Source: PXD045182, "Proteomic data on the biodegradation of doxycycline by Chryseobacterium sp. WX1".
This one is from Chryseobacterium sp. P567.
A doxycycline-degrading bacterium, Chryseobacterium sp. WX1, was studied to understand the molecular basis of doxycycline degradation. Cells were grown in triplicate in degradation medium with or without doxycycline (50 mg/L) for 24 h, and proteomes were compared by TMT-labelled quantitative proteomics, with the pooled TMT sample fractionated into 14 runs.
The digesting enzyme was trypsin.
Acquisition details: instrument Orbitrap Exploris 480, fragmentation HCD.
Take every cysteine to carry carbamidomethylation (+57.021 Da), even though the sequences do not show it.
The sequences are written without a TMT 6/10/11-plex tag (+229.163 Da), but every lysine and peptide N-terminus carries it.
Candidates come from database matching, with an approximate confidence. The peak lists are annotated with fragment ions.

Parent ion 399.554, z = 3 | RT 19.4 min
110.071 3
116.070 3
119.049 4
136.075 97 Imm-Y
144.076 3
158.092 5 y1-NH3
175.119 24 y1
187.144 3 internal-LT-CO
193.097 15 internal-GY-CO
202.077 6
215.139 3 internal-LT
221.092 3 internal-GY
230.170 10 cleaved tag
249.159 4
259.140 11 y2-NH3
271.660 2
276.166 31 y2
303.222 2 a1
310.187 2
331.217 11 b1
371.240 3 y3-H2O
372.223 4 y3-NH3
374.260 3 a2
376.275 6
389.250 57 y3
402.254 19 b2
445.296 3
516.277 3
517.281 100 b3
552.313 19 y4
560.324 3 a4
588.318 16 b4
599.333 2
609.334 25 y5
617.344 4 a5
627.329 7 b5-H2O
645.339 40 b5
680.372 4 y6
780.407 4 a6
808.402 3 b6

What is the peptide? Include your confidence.
TADAGYLTR [high]

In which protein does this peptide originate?
DNA-directed RNA polymerase subunit beta' (rpoC, A0A1Z3W9B4, Chryseobacterium indologenes), residues 797 to 805 (shared; other genes: 1).

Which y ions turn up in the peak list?
y1, y2, y3, y4, y5 and y6.